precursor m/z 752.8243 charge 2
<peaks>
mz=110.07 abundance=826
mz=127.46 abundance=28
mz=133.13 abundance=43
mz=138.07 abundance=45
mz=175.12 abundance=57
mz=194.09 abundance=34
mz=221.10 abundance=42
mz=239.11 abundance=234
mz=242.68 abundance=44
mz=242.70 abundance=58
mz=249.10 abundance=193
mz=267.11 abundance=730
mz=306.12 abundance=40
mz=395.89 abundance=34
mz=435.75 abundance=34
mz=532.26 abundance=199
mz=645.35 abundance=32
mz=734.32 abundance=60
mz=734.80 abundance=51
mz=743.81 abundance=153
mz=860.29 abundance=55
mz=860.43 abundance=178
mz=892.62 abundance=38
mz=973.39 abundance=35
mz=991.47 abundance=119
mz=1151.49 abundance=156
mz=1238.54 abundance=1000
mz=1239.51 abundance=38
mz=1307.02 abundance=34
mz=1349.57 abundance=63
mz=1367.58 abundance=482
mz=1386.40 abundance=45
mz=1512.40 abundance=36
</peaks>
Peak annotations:
175.12 → y1 +R
532.26 → y4 +GWN
645.35 → y5 +I
860.43 → y7 +SQ
991.47 → y8 +M
1151.49 → y9 +C[+57.0215]
1238.54 → y10 +S
1367.58 → y11 +E
267.11 → b2 +HE
860.29 → b7
973.39 → b8 +I
1349.57 → y11-18
249.10 → b2-18
239.11 → a2
743.81 → prec-18^2
110.07 → Imm-H
Best match: HESC[+57.0215]MSQIGWNR
Posterior probability: 0.99
Elemental formula: C61H93N21O20S2
Theoretical neutral mass: 1503.6347 Da
Mass error: -0.4 ppm
Backbone bonds with an ion: 8 of 11
Neutral mass: 1503.634 Da
Order taken from the database: S6-Q7, G9-N11

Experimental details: The origin of the sample is Homo sapiens. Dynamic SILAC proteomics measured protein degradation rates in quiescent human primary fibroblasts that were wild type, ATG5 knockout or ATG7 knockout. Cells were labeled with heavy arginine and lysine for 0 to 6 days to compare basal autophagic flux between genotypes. The sample: strain: HCA2-hTert; material: primary fibroblasts; genotype: wild type; treatment: heavy SILAC labeling (13C6 Arg, 13C6 Lys); time: 4 days of labeling; medium: SILAC MEM with 15% dialyzed FBS; setting: confluent quiescent culture; fraction: 5. Peptides were fragmented with HCD.